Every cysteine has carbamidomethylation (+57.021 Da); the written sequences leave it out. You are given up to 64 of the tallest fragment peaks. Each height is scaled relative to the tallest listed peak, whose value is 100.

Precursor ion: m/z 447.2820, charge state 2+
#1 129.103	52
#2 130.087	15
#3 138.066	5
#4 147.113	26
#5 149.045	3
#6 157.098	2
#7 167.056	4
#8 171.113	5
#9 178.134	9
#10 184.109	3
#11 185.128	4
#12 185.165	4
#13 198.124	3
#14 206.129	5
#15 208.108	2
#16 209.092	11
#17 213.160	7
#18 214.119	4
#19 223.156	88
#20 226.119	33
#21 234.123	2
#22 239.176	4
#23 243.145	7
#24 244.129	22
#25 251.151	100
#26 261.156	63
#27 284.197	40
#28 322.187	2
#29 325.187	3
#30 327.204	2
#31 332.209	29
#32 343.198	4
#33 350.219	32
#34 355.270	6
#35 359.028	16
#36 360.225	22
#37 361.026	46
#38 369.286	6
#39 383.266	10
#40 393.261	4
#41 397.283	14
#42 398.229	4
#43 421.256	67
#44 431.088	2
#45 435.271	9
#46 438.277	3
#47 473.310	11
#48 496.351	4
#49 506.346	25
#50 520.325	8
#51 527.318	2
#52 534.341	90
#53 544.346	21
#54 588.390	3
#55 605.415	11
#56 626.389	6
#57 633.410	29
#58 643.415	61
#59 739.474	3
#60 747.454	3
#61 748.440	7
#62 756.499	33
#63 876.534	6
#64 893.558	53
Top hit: HLVALVNK, 99%
PTMs: none; Theoretical neutral mass: 892.5494 Da; Precursor error: +0.0 ppm; Bonds covered: 7 of 7; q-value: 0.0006
Matched peaks: {"129.103": "y1-H2O", "130.087": "y1-NH3", "147.113": "y1", "171.113": "internal-VA", "185.128": "internal-AL", "185.165": "internal-LV-CO", "213.160": "internal-LV", "214.119": "internal-VN", "223.156": "a2", "243.145": "y2-H2O", "244.129": "y2-NH3", "251.151": "b2", "261.156": "y2", "284.197": "internal-LVA", "327.204": "internal-LVN", "332.209": "b3-H2O", "343.198": "y3-NH3", "350.219": "b3", "360.225": "y3", "383.266": "internal-VALV", "393.261": "a4", "397.283": "internal-LVAL", "421.256": "b4", "438.277": "precursor-H2O^2", "473.310": "y4", "506.346": "a5", "527.318": "y5-NH3", "534.341": "b5", "544.346": "y5", "605.415": "a6", "626.389": "y6-NH3", "633.410": "b6", "643.415": "y6", "739.474": "y7-NH3", "747.454": "b7", "756.499": "y7", "893.558": "precursor"}

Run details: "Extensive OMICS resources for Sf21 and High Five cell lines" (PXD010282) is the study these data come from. Species in the dataset: Spodoptera frugiperda and Trichoplusia ni. Recorded for this sample: strain: High Five; material: cells; extract: tryptic peptides, high pH reversed-phase prefractionated; method: MaxQuant Andromeda peak list, HCD FTMS. Proteolysis: trypsin. Where isotope peaks gave a fragment's charge, it was converted to its singly charged m/z.